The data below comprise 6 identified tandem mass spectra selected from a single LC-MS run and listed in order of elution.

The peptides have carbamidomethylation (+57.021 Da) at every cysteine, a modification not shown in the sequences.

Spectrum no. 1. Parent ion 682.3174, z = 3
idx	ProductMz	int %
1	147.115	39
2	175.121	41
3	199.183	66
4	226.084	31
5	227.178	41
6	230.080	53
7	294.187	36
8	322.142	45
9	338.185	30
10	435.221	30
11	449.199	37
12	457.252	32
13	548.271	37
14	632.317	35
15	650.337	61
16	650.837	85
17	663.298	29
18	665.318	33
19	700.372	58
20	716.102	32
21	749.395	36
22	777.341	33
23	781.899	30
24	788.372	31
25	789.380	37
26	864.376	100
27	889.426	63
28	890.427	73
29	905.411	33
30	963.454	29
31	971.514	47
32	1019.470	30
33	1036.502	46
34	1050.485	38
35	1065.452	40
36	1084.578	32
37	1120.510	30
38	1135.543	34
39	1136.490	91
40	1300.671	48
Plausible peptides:
1. SAYITPCTTSVSNDVCNR | very likely
Fragment matches: y1 = 175.12; b3 = 322.14; y3 = 449.20; y4 = 548.27; y5 = 663.30; y6 = 777.34; y7 = 864.38; y8 = 963.45; y9 = 1050.49

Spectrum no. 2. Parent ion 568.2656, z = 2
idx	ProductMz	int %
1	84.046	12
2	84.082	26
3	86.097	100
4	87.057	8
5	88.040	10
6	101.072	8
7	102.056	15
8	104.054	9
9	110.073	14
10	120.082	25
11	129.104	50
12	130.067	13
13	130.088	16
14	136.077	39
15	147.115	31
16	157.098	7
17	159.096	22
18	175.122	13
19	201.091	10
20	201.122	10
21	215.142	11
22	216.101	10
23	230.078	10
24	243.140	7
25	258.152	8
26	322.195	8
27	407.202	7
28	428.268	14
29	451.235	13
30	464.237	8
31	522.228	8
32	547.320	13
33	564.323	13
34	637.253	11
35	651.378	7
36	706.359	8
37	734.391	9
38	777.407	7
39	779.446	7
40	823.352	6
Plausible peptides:
1. DNEAEIWMK | near certain
Fragment matches: E-H2O immonium = 84.05; K-NH3 immonium = 84.08; L/I immonium = 86.10; N immonium = 87.06; a1 = 88.04; E immonium = 102.06; M immonium = 104.05; y1-H2O = 129.10; y1-NH3 = 130.09; y1 = 147.12; W immonium = 159.10; b2 = 230.08; y3 = 464.24; y5 = 706.36; y6 = 777.41

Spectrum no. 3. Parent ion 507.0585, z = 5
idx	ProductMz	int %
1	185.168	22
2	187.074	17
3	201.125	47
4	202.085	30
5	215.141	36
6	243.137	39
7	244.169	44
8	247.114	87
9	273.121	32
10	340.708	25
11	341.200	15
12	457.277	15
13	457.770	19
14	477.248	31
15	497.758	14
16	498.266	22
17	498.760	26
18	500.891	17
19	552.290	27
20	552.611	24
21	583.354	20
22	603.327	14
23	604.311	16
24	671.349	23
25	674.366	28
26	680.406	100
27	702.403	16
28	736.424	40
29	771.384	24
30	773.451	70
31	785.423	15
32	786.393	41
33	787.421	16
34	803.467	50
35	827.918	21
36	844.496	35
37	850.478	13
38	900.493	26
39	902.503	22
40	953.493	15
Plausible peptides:
1. SNAIFGMGVLAEHGGHPAQEHFPK | very likely
Fragment matches: b2 = 202.09; y2 = 244.17; b3 = 273.12; y8 2+ = 477.25; y17 3+ = 604.31; y14 2+ = 771.38; y15 2+ = 827.92; y8 = 953.49

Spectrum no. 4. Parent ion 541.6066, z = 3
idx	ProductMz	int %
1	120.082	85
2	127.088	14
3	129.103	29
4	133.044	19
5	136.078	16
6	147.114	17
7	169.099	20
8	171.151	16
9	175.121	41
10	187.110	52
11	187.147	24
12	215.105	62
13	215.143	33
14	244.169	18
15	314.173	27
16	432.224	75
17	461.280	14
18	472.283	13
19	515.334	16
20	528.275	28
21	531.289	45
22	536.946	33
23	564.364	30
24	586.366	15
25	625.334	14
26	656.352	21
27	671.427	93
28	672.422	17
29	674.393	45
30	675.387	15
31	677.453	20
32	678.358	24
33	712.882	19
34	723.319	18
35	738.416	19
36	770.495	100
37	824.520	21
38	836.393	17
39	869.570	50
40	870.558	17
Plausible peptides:
1. AMTLQEAEAFVGAER | very likely
Fragment matches: F immonium = 120.08; y1 = 175.12; y4 = 432.22; y5 = 531.29; y6 = 678.36

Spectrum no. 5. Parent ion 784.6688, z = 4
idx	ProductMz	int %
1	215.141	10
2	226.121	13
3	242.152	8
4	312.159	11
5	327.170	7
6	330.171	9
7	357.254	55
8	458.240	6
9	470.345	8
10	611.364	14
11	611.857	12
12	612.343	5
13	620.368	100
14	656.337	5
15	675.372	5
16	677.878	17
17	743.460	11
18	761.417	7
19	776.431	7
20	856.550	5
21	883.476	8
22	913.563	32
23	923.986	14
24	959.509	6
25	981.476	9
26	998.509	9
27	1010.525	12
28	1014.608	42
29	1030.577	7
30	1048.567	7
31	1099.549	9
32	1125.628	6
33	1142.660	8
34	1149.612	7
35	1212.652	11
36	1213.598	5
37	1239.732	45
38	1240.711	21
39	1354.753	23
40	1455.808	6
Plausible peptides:
1. APGSLVISAYAVCPDITATVTPDLKHPEGR | very likely
Fragment matches: b3 = 226.12; int. DIT-H2O = 312.16; int. DIT = 330.17; y4 = 458.24; b7-H2O = 620.37; y12 2+ = 675.37; y14 2+ = 761.42; y17 2+ = 923.99; b10 = 959.51; b11 = 1030.58; y9 = 1048.57; y10 = 1149.61

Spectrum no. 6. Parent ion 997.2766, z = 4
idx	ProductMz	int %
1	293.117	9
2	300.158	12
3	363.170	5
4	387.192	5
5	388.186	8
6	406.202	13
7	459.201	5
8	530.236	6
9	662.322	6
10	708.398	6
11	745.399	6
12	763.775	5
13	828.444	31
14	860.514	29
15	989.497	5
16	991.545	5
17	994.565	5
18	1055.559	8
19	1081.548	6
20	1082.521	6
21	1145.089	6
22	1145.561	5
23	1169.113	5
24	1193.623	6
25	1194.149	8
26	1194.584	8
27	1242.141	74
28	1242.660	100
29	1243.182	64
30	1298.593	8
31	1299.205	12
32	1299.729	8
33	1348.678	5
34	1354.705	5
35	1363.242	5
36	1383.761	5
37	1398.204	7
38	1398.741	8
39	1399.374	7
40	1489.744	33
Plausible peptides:
1. AEVSQFAACNLAQIPPHAVMVRPDTNIFTVYGLLDK | very likely
Fragment matches: b3 = 300.16; int. SQF = 363.17; b4 = 387.19; int. ACNL = 459.20; b6 = 662.32; y6 = 708.40; y22 3+ = 828.44; y9 = 1055.56; y20 2+ = 1145.09; y21 2+ = 1193.62; y22 2+ = 1242.14; y12 = 1383.76

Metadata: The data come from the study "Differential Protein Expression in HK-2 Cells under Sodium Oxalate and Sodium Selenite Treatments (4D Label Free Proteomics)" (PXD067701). Sample origin: Homo sapiens. Recorded for this sample: strain: HK-2; material: cells. The proteins were cleaved with trypsin. Instrument: Q Exactive (fragmentation by HCD).